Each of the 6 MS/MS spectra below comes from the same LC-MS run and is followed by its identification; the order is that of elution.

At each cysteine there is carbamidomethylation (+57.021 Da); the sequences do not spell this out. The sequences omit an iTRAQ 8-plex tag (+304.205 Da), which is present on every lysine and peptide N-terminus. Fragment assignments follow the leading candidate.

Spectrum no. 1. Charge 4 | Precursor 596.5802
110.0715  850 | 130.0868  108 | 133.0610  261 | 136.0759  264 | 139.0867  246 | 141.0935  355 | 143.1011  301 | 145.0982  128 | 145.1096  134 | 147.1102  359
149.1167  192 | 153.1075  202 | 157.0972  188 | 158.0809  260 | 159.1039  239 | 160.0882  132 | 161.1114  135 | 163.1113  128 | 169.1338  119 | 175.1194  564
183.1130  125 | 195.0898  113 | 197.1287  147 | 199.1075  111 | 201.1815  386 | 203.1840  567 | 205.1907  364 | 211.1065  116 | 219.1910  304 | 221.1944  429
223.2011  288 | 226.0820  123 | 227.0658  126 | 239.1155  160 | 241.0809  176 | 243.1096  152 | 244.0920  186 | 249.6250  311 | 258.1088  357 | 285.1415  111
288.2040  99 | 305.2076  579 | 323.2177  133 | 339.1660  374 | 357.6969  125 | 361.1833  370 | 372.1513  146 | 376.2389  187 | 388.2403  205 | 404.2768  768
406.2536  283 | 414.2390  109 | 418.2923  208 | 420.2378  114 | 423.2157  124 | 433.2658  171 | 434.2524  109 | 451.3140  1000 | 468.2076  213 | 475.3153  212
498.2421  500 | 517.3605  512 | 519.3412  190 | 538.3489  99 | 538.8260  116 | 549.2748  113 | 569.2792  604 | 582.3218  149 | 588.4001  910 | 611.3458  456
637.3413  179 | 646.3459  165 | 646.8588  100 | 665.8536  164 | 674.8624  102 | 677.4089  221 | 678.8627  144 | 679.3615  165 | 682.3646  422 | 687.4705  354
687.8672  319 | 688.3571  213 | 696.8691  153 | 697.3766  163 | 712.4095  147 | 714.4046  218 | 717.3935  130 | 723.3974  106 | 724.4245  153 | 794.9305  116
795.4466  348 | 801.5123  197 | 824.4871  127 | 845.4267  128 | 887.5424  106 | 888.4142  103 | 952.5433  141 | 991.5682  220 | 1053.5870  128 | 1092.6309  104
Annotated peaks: 110.0715 is Imm-H | 175.1194 is y(1) | 249.6250 is y(4)^2 | 285.1415 is y(5)^2 | 361.1833 is y(3) | 406.2536 is b(1) | 498.2421 is y(4) | 519.3412 is b(2) | 569.2792 is y(5) | 637.3413 is b(9)-H2O^2 | 646.3459 is b(9)^2 | 665.8536 is y(12)^2 | 677.4089 is b(4) | 682.3646 is y(6) | 687.8672 is b(10)-H2O^2 | 688.3571 is b(10)-NH3^2 | 696.8691 is b(10)^2 | 697.3766 is b(10)^2+i | 794.9305 is b(12)^2 | 795.4466 is y(7) | 824.4871 is b(5) | 845.4267 is y(15)-NH3^2 | 952.5433 is b(6) | 991.5682 is y(9) | 1053.5870 is b(7) | 1092.6309 is y(10)
Best hit: TITGFQTHTTPVLLAHGER
Confidence: 0.99
PTMs: only the fixed ones; Molecular formula: C99[13C]7H171N30[15N]O31; Share of listed intensity explained: 29%; Bond coverage: 14 of 18; Stretches of unproven order: T3-G4, H8-T9, P11-V12, G17-E18

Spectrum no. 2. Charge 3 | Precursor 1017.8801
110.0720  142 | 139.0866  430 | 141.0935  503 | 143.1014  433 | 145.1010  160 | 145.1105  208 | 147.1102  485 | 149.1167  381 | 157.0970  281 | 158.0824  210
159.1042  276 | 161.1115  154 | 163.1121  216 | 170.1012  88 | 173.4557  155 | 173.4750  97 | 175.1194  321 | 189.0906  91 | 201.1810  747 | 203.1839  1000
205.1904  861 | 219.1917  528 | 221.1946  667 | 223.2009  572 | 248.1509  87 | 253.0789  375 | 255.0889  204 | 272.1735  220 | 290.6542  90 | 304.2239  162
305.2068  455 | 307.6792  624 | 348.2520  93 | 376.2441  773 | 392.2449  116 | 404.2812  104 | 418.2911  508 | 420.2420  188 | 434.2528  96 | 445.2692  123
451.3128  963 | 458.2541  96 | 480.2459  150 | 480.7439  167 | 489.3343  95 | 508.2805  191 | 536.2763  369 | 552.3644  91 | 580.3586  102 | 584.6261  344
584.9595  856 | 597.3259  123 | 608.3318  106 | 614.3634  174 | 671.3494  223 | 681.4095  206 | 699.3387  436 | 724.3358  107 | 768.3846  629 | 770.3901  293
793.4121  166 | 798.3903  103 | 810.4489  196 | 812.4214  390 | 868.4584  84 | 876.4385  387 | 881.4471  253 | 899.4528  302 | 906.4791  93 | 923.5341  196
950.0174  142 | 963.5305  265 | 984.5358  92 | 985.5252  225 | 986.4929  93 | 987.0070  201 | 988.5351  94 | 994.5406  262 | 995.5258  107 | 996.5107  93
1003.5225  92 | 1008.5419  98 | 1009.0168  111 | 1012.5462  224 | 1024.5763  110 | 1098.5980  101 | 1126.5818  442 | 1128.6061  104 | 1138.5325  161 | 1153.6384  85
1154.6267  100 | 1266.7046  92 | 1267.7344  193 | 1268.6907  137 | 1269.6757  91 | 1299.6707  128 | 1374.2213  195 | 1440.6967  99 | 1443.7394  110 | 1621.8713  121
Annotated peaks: 348.2520 is a(1) | 376.2441 is b(1) | 451.3128 is y(1) | 508.2805 is a(2) | 536.2763 is b(2) | 580.3586 is y(2) | 671.3494 is a(3) | 681.4095 is y(3) | 699.3387 is b(3) | 793.4121 is y(4)-NH3 | 810.4489 is y(4) | 812.4214 is b(4) | 881.4471 is b(5)-H2O | 899.4528 is b(5) | 906.4791 is y(10)-NH3^2 | 923.5341 is y(5) | 950.0174 is b(11)^2 | 963.5305 is y(11)^2 | 994.5406 is b(6)-H2O | 1012.5462 is b(6) | 1024.5763 is y(6) | 1126.5818 is b(7) | 1153.6384 is y(7)
Best hit: ACYLSINPQKDETLETEK
Confidence: 0.99
PTMs: only the fixed ones; Molecular formula: C112[13C]21H219N32[15N]3O43S; Share of listed intensity explained: 25%; Bond coverage: 14 of 17; Stretches of unproven order: P8-D11

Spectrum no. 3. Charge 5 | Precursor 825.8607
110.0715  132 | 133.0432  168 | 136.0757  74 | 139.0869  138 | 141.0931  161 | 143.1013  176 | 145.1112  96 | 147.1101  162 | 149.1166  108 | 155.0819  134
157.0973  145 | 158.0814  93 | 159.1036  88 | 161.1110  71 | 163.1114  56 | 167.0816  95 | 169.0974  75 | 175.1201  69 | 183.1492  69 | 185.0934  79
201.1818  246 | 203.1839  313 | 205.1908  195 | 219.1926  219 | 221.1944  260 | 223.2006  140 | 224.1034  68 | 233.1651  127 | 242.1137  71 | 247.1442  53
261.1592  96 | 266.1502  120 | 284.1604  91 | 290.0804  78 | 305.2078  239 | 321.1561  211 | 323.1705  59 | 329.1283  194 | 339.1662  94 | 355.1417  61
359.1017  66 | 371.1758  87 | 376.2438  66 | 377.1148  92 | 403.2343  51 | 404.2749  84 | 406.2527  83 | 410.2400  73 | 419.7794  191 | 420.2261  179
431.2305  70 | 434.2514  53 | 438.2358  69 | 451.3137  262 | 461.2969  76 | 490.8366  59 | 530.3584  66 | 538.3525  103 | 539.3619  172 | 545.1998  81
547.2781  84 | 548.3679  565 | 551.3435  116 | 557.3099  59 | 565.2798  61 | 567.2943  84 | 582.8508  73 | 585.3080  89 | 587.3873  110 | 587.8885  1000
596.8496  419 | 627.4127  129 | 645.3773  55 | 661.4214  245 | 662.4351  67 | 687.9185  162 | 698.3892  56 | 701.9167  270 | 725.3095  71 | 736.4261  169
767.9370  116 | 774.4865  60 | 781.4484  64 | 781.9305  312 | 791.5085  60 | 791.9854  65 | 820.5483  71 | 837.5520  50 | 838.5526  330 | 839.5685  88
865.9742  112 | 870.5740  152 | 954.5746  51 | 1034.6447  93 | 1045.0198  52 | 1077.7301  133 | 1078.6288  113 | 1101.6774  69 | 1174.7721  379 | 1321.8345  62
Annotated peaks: 133.0432 is Imm-C(cam) | 224.1034 is SPG-H2O internal | 242.1137 is SPG internal | 266.1502 is PSV-H2O internal | 284.1604 is PSV internal | 329.1283 is CPA internal | 339.1662 is SPGP internal | 355.1417 is PPC internal | 406.2527 is b(1) | 419.7794 is b(2)^2 | 451.3137 is y(1) | 490.8366 is y(3)^2 | 530.3584 is y(2)-H2O | 539.3619 is y(4)^2 | 545.1998 is PACES internal | 548.3679 is y(2) | 565.2798 is PPCPI internal | 587.8885 is y(5)^2 | 596.8496 is b(5)^2 | 627.4127 is KPP internal | 645.3773 is b(6)^2 | 661.4214 is y(6)^2 | 701.9167 is b(7)^2 | 725.3095 is PPCPIC internal | 781.9305 is b(8)^2 | 791.5085 is y(8)^2 | 820.5483 is b(2)-H2O | 838.5526 is b(2) | 865.9742 is b(10)^2 | 1045.0198 is b(13)-H2O^2 | 1077.7301 is y(4) | 1174.7721 is y(5) | 1321.8345 is y(6)
Best hit: TKPPCPICPACESPGPSVFIFPPKPK
Confidence: 0.99
PTMs: only the fixed ones; Molecular formula: C161[13C]28H302N44[15N]4O47S3; Share of listed intensity explained: 45%; Bond coverage: 14 of 25; Stretches of unproven order: P3-C5, P9-A10, C11-V18, F19-I20

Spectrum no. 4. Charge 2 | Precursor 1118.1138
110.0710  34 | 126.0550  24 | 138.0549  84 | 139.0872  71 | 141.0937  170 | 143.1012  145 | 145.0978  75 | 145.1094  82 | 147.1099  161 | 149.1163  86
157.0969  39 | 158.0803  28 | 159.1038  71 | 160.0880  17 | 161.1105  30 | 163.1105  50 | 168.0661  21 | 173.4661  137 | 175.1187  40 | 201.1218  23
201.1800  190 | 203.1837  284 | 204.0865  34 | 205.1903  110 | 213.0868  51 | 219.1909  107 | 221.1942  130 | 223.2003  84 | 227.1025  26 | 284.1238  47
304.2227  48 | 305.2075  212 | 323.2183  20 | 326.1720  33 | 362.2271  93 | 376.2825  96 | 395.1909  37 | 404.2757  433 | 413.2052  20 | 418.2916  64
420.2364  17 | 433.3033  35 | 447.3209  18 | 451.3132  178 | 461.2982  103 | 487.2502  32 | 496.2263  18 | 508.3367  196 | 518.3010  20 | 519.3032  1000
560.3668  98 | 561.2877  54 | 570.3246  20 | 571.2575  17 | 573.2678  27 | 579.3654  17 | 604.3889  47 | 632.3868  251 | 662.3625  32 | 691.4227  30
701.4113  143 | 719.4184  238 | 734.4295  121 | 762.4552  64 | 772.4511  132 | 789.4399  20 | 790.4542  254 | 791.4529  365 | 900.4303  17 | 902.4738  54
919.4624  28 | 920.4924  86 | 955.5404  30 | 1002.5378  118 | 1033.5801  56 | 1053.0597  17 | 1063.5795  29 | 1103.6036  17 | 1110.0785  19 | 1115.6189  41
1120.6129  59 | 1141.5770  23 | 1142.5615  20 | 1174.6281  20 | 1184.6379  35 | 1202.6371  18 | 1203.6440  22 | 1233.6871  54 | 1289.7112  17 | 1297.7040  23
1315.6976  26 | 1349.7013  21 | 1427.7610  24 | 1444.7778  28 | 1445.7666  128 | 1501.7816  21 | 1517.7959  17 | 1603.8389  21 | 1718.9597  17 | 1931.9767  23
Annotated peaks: 201.1218 is IS internal | 213.0868 is PD internal | 227.1025 is PE internal | 284.1238 is APD internal | 305.2075 is whole tag | 376.2825 is a(1) | 404.2757 is b(1) | 433.3033 is y(1)-H2O | 451.3132 is y(1) | 508.3367 is y(2) | 519.3032 is b(2) | 604.3889 is a(3) | 632.3868 is b(3) | 691.4227 is a(4) | 701.4113 is b(4)-H2O | 719.4184 is b(4) | 734.4295 is y(4) | 762.4552 is a(5) | 772.4511 is b(5)-H2O | 790.4542 is b(5) | 791.4529 is y(5) | 902.4738 is y(6)-H2O | 920.4924 is y(6) | 1002.5378 is b(7) | 1033.5801 is y(7) | 1115.6189 is b(8) | 1120.6129 is y(8) | 1184.6379 is b(9)-H2O | 1202.6371 is b(9) | 1203.6440 is b(9)+i | 1233.6871 is y(9) | 1297.7040 is b(10)-H2O | 1427.7610 is y(11)-H2O | 1444.7778 is b(11) | 1445.7666 is y(11) | 1501.7816 is b(12) | 1603.8389 is y(13)
Best hit: VDISAPDLSLEGPEGK
Confidence: 0.99
PTMs: only the fixed ones; Molecular formula: C84[13C]14H163N23[15N]2O33; Share of listed intensity explained: 58%; Bond coverage: 13 of 15; Stretches of unproven order: P6-D7, P13-E14

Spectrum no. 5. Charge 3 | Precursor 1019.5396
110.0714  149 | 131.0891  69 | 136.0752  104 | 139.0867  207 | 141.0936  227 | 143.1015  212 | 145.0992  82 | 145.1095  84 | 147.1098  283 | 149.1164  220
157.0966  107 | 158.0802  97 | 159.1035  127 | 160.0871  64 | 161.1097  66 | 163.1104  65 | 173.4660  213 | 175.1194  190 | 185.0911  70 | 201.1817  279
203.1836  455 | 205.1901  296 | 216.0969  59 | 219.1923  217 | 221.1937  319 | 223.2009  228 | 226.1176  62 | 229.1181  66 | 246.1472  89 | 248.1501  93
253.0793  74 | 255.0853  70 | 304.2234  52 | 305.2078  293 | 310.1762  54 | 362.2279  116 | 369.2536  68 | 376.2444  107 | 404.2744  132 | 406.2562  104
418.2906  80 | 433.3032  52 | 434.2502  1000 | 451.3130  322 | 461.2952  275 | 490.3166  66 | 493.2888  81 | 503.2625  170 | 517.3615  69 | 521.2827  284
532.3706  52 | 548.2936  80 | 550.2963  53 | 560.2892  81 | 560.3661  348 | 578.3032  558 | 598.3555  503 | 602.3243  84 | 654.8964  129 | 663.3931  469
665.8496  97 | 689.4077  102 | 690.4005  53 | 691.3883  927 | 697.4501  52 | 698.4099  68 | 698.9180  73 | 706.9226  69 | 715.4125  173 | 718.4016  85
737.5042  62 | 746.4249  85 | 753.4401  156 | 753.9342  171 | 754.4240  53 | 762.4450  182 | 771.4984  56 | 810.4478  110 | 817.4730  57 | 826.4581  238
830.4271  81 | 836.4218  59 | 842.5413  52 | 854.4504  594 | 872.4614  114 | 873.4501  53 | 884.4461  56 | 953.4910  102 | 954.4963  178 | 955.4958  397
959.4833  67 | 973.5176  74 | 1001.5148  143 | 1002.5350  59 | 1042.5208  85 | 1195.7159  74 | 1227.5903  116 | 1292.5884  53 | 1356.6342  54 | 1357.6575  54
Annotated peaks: 175.1194 is y(1) | 369.2536 is b(1)^2 | 490.3166 is b(3)^2 | 503.2625 is y(4) | 598.3555 is b(5)^2 | 602.3243 is y(5) | 654.8964 is b(6)^2 | 689.4077 is b(7)-H2O^2 | 698.4099 is b(7)^2 | 698.9180 is b(7)^2+i | 715.4125 is y(6) | 737.5042 is b(1) | 753.4401 is b(8)-H2O^2 | 753.9342 is b(8)-NH3^2 | 762.4450 is b(8)^2 | 830.4271 is y(7) | 959.4833 is y(8) | 1195.7159 is b(5) | 1292.5884 is y(11) | 1356.6342 is y(12)-CH4SO
Best hit: KLETDISQIQGEM[+15.9949]EDIVQEAR
Confidence: 0.99
PTMs: oxidation on M13; Molecular formula: C115[13C]14H218N34[15N]2O46S; Share of listed intensity explained: 16%; Bond coverage: 13 of 20; Stretches of unproven order: L2-E3, T4-D5, I9-Q10, G11-M13, Q18-A20

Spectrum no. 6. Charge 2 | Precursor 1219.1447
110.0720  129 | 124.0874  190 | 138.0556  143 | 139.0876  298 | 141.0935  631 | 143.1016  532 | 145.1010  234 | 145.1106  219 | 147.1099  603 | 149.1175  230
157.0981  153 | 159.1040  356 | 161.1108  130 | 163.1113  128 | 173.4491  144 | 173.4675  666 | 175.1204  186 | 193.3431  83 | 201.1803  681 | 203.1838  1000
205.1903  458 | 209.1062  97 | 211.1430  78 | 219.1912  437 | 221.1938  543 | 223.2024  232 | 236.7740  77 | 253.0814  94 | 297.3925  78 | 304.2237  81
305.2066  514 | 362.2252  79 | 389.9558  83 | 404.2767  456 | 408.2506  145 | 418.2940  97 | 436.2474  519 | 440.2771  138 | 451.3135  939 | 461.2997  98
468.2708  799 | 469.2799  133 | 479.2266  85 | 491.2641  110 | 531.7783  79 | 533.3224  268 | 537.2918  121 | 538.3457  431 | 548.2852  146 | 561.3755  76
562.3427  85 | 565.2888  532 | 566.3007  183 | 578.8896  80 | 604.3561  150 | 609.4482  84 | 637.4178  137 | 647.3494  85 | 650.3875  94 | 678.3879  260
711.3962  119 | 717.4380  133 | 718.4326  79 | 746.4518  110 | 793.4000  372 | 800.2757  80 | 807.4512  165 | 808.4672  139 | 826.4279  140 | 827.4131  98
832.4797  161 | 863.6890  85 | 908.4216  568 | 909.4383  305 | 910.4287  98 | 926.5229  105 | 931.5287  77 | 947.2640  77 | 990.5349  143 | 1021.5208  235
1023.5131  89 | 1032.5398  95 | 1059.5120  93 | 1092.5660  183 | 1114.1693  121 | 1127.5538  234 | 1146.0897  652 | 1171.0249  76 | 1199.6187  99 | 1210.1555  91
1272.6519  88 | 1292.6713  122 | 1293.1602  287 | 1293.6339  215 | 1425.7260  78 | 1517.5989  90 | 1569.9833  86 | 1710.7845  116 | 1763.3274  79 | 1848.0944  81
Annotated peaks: 110.0720 is Imm-H | 404.2767 is b(1) | 451.3135 is y(1) | 533.3224 is b(2) | 562.3427 is y(2)-NH3 | 604.3561 is b(3) | 717.4380 is b(4) | 1032.5398 is b(7) | 1293.6339 is b(9)
Best hit: VEALDEACTDLLSHQK
Confidence: 0.90
PTMs: only the fixed ones; Molecular formula: C90[13C]14H173N27[15N]2O35S; Share of listed intensity explained: 11%; Bond coverage: 7 of 15; Stretches of unproven order: D5-A7, C8-T9, D10-Q15

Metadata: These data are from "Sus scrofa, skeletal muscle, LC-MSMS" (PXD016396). The origin of the sample is Sus scrofa domesticus. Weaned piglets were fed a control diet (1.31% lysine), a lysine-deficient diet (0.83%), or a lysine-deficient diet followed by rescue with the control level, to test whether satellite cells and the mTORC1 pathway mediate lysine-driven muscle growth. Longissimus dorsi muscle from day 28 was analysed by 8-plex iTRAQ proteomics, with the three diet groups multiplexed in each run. The sample: run type: fraction series; strain: Duroc x Landrace x Large White crossbred; material: longissimus dorsi skeletal muscle; multiplexed diets: control (1.31% lysine), lysine deficiency (0.83% lysine), lysine rescue, pooled reference; fraction: 10. The protease used was trypsin. Spectra from Orbitrap Fusion, fragmentation method HCD.